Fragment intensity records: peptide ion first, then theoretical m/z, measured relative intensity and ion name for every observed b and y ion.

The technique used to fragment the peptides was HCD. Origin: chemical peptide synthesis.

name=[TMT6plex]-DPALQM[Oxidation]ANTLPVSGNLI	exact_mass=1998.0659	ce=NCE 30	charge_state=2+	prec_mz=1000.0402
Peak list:
mz 245.186 | abundance 4 | annotation y2 / mz 345.197 | abundance 18 | annotation b1 / mz 359.229 | abundance 1 | annotation y3 / mz 416.250 | abundance 1 | annotation y4 / mz 503.282 | abundance 11 | annotation y5 / mz 513.287 | abundance 9 | annotation b3 / mz 626.371 | abundance 18 | annotation b4 / mz 699.404 | abundance 100 | annotation y7
mz 754.430 | abundance 15 | annotation b5 / mz 812.488 | abundance 7 | annotation y8 / mz 901.465 | abundance 10 | annotation b6 / mz 972.502 | abundance 13 | annotation b7 / mz 1086.545 | abundance 13 | annotation b8 / mz 1187.593 | abundance 27 | annotation b9 / mz 1300.677 | abundance 87 | annotation b10 / mz 1496.798 | abundance 15 | annotation b12
mz 1583.830 | abundance 2 | annotation b13

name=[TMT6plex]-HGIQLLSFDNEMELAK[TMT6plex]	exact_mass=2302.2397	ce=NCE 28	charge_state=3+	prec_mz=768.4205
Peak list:
mz 333.200 | abundance 35 | annotation b4(2+) / mz 367.229 | abundance 6 | annotation b1 / mz 376.276 | abundance 52 | annotation y1 / mz 389.742 | abundance 40 | annotation b5(2+) / mz 410.744 | abundance 2 | annotation y5(2+) / mz 424.251 | abundance 2 | annotation b2 / mz 446.284 | abundance 12 | annotation b6(2+) / mz 447.313 | abundance 98 | annotation y2
mz 489.800 | abundance 12 | annotation b7(2+) / mz 537.335 | abundance 11 | annotation b3 / mz 560.397 | abundance 72 | annotation y3 / mz 563.335 | abundance 1 | annotation b8(2+) / mz 620.848 | abundance 23 | annotation b9(2+) / mz 665.393 | abundance 19 | annotation b4 / mz 677.869 | abundance 20 | annotation b10(2+) / mz 689.440 | abundance 56 | annotation y4
mz 706.850 | abundance 1 | annotation y10(2+) / mz 742.391 | abundance 100 | annotation b11(2+) / mz 778.477 | abundance 23 | annotation b5 / mz 807.911 | abundance 18 | annotation b12(2+) / mz 820.480 | abundance 42 | annotation y5 / mz 872.432 | abundance 43 | annotation b13(2+) / mz 891.561 | abundance 37 | annotation b6 / mz 928.974 | abundance 9 | annotation b14(2+)
mz 949.523 | abundance 8 | annotation y6 / mz 964.493 | abundance 2 | annotation b15(2+) / mz 978.593 | abundance 12 | annotation b7 / mz 1063.566 | abundance 7 | annotation y7 / mz 1125.662 | abundance 4 | annotation b8 / mz 1178.592 | abundance 8 | annotation y8 / mz 1240.689 | abundance 8 | annotation b9 / mz 1325.661 | abundance 4 | annotation y9
mz 1354.732 | abundance 2 | annotation b10 / mz 1412.693 | abundance 6 | annotation y10 / mz 1483.774 | abundance 4 | annotation b11

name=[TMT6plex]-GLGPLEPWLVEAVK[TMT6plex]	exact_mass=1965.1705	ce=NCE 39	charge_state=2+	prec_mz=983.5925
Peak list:
mz 287.192 | abundance 43 | annotation b1 / mz 376.276 | abundance 88 | annotation y1 / mz 400.276 | abundance 54 | annotation b2 / mz 457.297 | abundance 55 | annotation b3 / mz 475.344 | abundance 34 | annotation y2 / mz 546.381 | abundance 45 | annotation y3 / mz 554.350 | abundance 7 | annotation b4 / mz 585.858 | abundance 1 | annotation y8(2+)
mz 667.434 | abundance 34 | annotation b5 / mz 675.424 | abundance 32 | annotation y4 / mz 774.492 | abundance 22 | annotation y5 / mz 796.477 | abundance 100 | annotation b6 / mz 887.576 | abundance 11 | annotation y6 / mz 893.529 | abundance 5 | annotation b7 / mz 1073.656 | abundance 3 | annotation y7 / mz 1079.609 | abundance 13 | annotation b8
mz 1170.708 | abundance 38 | annotation y8 / mz 1192.693 | abundance 10 | annotation b9 / mz 1291.761 | abundance 5 | annotation b10 / mz 1299.751 | abundance 4 | annotation y9 / mz 1420.804 | abundance 4 | annotation b11 / mz 1491.841 | abundance 3 | annotation b12 / mz 1509.888 | abundance 2 | annotation y11 / mz 1566.909 | abundance 2 | annotation y12
mz 1590.909 | abundance 1 | annotation b13

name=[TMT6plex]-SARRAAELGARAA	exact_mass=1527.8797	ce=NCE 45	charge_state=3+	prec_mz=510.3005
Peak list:
mz 161.092 | abundance 35 | annotation y2 / mz 272.674 | abundance 13 | annotation b3(2+) / mz 317.193 | abundance 28 | annotation y3 / mz 350.724 | abundance 10 | annotation b4(2+) / mz 388.230 | abundance 33 | annotation y4 / mz 445.252 | abundance 67 | annotation y5 / mz 486.283 | abundance 30 | annotation b7(2+) / mz 493.281 | abundance 33 | annotation y10(2+)
mz 542.825 | abundance 9 | annotation b8(2+) / mz 544.340 | abundance 23 | annotation b3 / mz 558.336 | abundance 100 | annotation y6 / mz 571.331 | abundance 72 | annotation y11(2+) / mz 606.850 | abundance 67 | annotation y12(2+) / mz 687.378 | abundance 77 | annotation y7 / mz 758.416 | abundance 59 | annotation y8 / mz 829.453 | abundance 56 | annotation y9

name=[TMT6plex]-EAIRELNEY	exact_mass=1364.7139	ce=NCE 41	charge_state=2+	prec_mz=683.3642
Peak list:
mz 182.081 | abundance 19 | annotation y1 / mz 350.221 | abundance 27 | annotation b4(2+) / mz 359.213 | abundance 49 | annotation b1 / mz 414.742 | abundance 14 | annotation b5(2+) / mz 425.167 | abundance 2 | annotation y3 / mz 430.250 | abundance 100 | annotation b2 / mz 471.285 | abundance 8 | annotation b6(2+) / mz 528.306 | abundance 21 | annotation b7(2+)
mz 543.334 | abundance 84 | annotation b3 / mz 592.827 | abundance 12 | annotation b8(2+) / mz 699.435 | abundance 4 | annotation b4 / mz 823.394 | abundance 10 | annotation y6 / mz 828.478 | abundance 4 | annotation b5 / mz 936.479 | abundance 8 | annotation y7 / mz 941.562 | abundance 4 | annotation b6 / mz 1007.516 | abundance 39 | annotation y8
mz 1055.605 | abundance 5 | annotation b7

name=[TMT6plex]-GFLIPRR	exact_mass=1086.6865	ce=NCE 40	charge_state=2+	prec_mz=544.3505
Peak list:
mz 175.119 | abundance 100 | annotation y1 / mz 271.182 | abundance 1 | annotation y4(2+) / mz 287.192 | abundance 11 | annotation b1 / mz 428.273 | abundance 4 | annotation y3 / mz 434.260 | abundance 30 | annotation b2 / mz 457.295 | abundance 8 | annotation b6(2+) / mz 541.357 | abundance 1 | annotation y4 / mz 547.344 | abundance 76 | annotation b3
mz 654.441 | abundance 1 | annotation y5 / mz 660.428 | abundance 55 | annotation b4 / mz 801.509 | abundance 1 | annotation y6

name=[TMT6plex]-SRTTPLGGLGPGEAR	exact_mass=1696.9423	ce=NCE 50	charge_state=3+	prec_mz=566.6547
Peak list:
mz 175.119 | abundance 85 | annotation y1 / mz 237.155 | abundance 21 | annotation b2(2+) / mz 246.156 | abundance 100 | annotation y2 / mz 265.140 | abundance 10 | annotation y5(2+) / mz 287.679 | abundance 5 | annotation b3(2+) / mz 317.202 | abundance 17 | annotation b1 / mz 338.203 | abundance 6 | annotation b4(2+) / mz 375.199 | abundance 6 | annotation y3
mz 386.729 | abundance 4 | annotation b5(2+) / mz 432.220 | abundance 27 | annotation y4 / mz 443.271 | abundance 6 | annotation b6(2+) / mz 471.782 | abundance 14 | annotation b7(2+) / mz 473.303 | abundance 5 | annotation b2 / mz 500.293 | abundance 34 | annotation b8(2+) / mz 529.273 | abundance 14 | annotation y5 / mz 556.835 | abundance 10 | annotation b9(2+)
mz 574.351 | abundance 3 | annotation b3 / mz 585.346 | abundance 21 | annotation b10(2+) / mz 662.383 | abundance 1 | annotation b12(2+) / mz 675.399 | abundance 4 | annotation b4 / mz 699.378 | abundance 7 | annotation y7 / mz 756.400 | abundance 10 | annotation y8 / mz 813.421 | abundance 32 | annotation y9 / mz 885.536 | abundance 2 | annotation b6
mz 926.505 | abundance 13 | annotation y10 / mz 942.557 | abundance 5 | annotation b7 / mz 999.578 | abundance 13 | annotation b8 / mz 1023.558 | abundance 12 | annotation y11 / mz 1124.606 | abundance 2 | annotation y12 / mz 1169.684 | abundance 4 | annotation b10 / mz 1225.654 | abundance 1 | annotation y13

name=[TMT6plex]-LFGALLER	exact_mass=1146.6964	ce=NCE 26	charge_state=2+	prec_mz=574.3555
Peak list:
mz 175.119 | abundance 100 | annotation y1 / mz 343.254 | abundance 42 | annotation b1 / mz 490.323 | abundance 12 | annotation b2 / mz 547.344 | abundance 5 | annotation b3 / mz 618.381 | abundance 16 | annotation b4 / mz 658.388 | abundance 18 | annotation y6 / mz 731.465 | abundance 46 | annotation b5 / mz 805.457 | abundance 59 | annotation y7
mz 844.549 | abundance 34 | annotation b6 / mz 973.592 | abundance 95 | annotation b7

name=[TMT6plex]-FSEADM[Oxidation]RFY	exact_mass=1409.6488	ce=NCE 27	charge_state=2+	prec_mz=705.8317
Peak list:
mz 182.081 | abundance 1 | annotation y1 / mz 329.150 | abundance 2 | annotation y2 / mz 377.239 | abundance 6 | annotation b1 / mz 464.271 | abundance 3 | annotation b2 / mz 485.251 | abundance 3 | annotation y3 / mz 541.761 | abundance 8 | annotation b7(2+) / mz 593.313 | abundance 8 | annotation b3 / mz 615.295 | abundance 5 | annotation b8(2+)
mz 632.286 | abundance 52 | annotation y4 / mz 664.350 | abundance 4 | annotation b4 / mz 779.377 | abundance 100 | annotation b5 / mz 818.350 | abundance 3 | annotation y6 / mz 926.413 | abundance 2 | annotation b6 / mz 1034.425 | abundance 4 | annotation y8

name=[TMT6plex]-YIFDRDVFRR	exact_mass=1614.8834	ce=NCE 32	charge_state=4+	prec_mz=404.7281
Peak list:
mz 175.119 | abundance 47 | annotation y1 / mz 283.500 | abundance 25 | annotation y6(3+) / mz 289.182 | abundance 100 | annotation y4(2+) / mz 321.842 | abundance 3 | annotation y7(3+) / mz 331.220 | abundance 2 | annotation y2 / mz 346.696 | abundance 16 | annotation y5(2+) / mz 393.234 | abundance 85 | annotation b1 / mz 408.560 | abundance 8 | annotation y9(3+)
mz 424.746 | abundance 4 | annotation y6(2+) / mz 462.761 | abundance 10 | annotation b5(2+) / mz 481.264 | abundance 15 | annotation b9(3+) / mz 482.260 | abundance 4 | annotation y7(2+) / mz 506.318 | abundance 54 | annotation b2 / mz 520.274 | abundance 83 | annotation b6(2+) / mz 555.794 | abundance 12 | annotation y8(2+) / mz 569.808 | abundance 5 | annotation b7(2+)
mz 577.357 | abundance 4 | annotation y4 / mz 612.336 | abundance 18 | annotation y9(2+) / mz 643.343 | abundance 8 | annotation b8(2+) / mz 653.386 | abundance 8 | annotation b3 / mz 692.384 | abundance 4 | annotation y5 / mz 721.393 | abundance 3 | annotation b9(2+) / mz 768.413 | abundance 23 | annotation b4

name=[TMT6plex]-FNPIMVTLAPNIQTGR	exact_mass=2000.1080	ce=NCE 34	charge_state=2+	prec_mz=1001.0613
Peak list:
mz 175.119 | abundance 8 | annotation y1 / mz 232.140 | abundance 4 | annotation y2 / mz 333.188 | abundance 5 | annotation y3 / mz 377.239 | abundance 48 | annotation b1 / mz 461.247 | abundance 8 | annotation y4 / mz 491.282 | abundance 100 | annotation b2 / mz 588.334 | abundance 15 | annotation b3 / mz 701.418 | abundance 36 | annotation b4
mz 785.426 | abundance 45 | annotation y7 / mz 832.459 | abundance 38 | annotation b5 / mz 856.464 | abundance 28 | annotation y8 / mz 931.527 | abundance 32 | annotation b6 / mz 969.548 | abundance 18 | annotation y9 / mz 1032.575 | abundance 18 | annotation b7 / mz 1070.595 | abundance 41 | annotation y10 / mz 1145.659 | abundance 17 | annotation b8
mz 1169.664 | abundance 27 | annotation y11 / mz 1216.696 | abundance 30 | annotation b9 / mz 1300.704 | abundance 34 | annotation y12 / mz 1413.788 | abundance 8 | annotation y13 / mz 1510.841 | abundance 53 | annotation y14 / mz 1624.884 | abundance 19 | annotation y15 / mz 1827.004 | abundance 2 | annotation b15

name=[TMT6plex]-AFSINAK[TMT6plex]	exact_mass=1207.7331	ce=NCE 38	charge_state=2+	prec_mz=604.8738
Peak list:
mz 301.207 | abundance 100 | annotation b1 / mz 376.276 | abundance 70 | annotation y1 / mz 447.313 | abundance 44 | annotation y2 / mz 448.276 | abundance 46 | annotation b2 / mz 535.308 | abundance 71 | annotation b3 / mz 561.356 | abundance 79 | annotation y3 / mz 648.392 | abundance 40 | annotation b4 / mz 674.440 | abundance 26 | annotation y4
mz 761.472 | abundance 45 | annotation y5 / mz 762.435 | abundance 48 | annotation b5 / mz 833.472 | abundance 21 | annotation b6 / mz 908.540 | abundance 53 | annotation y6

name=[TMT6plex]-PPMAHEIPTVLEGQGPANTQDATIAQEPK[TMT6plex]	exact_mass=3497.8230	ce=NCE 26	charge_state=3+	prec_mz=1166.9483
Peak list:
mz 376.276 | abundance 11 | annotation y1 / mz 473.328 | abundance 100 | annotation y2 / mz 503.273 | abundance 17 | annotation b7(2+) / mz 602.371 | abundance 22 | annotation y3 / mz 651.858 | abundance 11 | annotation b10(2+) / mz 708.400 | abundance 22 | annotation b11(2+) / mz 730.430 | abundance 28 | annotation y4 / mz 763.412 | abundance 6 | annotation b5
mz 772.921 | abundance 39 | annotation b12(2+) / mz 801.467 | abundance 83 | annotation y5 / mz 856.954 | abundance 33 | annotation y14(2+) / mz 865.461 | abundance 39 | annotation b14(2+) / mz 885.465 | abundance 44 | annotation y15(2+) / mz 892.455 | abundance 22 | annotation b6 / mz 893.972 | abundance 44 | annotation b15(2+) / mz 914.551 | abundance 17 | annotation y6
mz 949.495 | abundance 6 | annotation y16(2+) / mz 978.017 | abundance 39 | annotation b17(2+) / mz 1005.539 | abundance 67 | annotation b7 / mz 1015.599 | abundance 22 | annotation y7 / mz 1035.038 | abundance 22 | annotation b18(2+) / mz 1042.526 | abundance 6 | annotation y18(2+) / mz 1085.562 | abundance 17 | annotation b19(2+) / mz 1086.636 | abundance 22 | annotation y8
mz 1102.592 | abundance 6 | annotation b8 / mz 1148.603 | abundance 6 | annotation y20(2+) / mz 1149.591 | abundance 11 | annotation b20(2+) / mz 1201.663 | abundance 17 | annotation y9 / mz 1207.105 | abundance 22 | annotation b21(2+) / mz 1242.623 | abundance 11 | annotation b22(2+) / mz 1247.653 | abundance 11 | annotation y22(2+) / mz 1293.147 | abundance 11 | annotation b23(2+)
mz 1302.708 | abundance 11 | annotation b10 / mz 1329.721 | abundance 11 | annotation y10 / mz 1385.208 | abundance 11 | annotation b25(2+) / mz 1430.769 | abundance 11 | annotation y11 / mz 1449.237 | abundance 6 | annotation b26(2+) / mz 1513.758 | abundance 11 | annotation b27(2+) / mz 1544.812 | abundance 17 | annotation y12

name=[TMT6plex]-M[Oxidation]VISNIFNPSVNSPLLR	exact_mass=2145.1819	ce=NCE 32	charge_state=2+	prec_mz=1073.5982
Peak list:
mz 175.119 | abundance 58 | annotation y1 / mz 377.206 | abundance 50 | annotation b1 / mz 476.274 | abundance 35 | annotation b2 / mz 498.340 | abundance 27 | annotation y4 / mz 585.372 | abundance 19 | annotation y5 / mz 589.358 | abundance 23 | annotation b3 / mz 676.390 | abundance 12 | annotation b4 / mz 699.415 | abundance 23 | annotation y6
mz 798.483 | abundance 12 | annotation y7 / mz 885.515 | abundance 15 | annotation y8 / mz 982.568 | abundance 100 | annotation y9 / mz 1050.586 | abundance 12 | annotation b7 / mz 1096.611 | abundance 46 | annotation y10 / mz 1164.628 | abundance 19 | annotation b8 / mz 1243.679 | abundance 73 | annotation y11 / mz 1356.763 | abundance 23 | annotation y12
mz 1470.806 | abundance 46 | annotation y13 / mz 1557.838 | abundance 73 | annotation y14 / mz 1670.922 | abundance 35 | annotation y15 / mz 1769.991 | abundance 19 | annotation y16 / mz 1972.078 | abundance 8 | annotation b16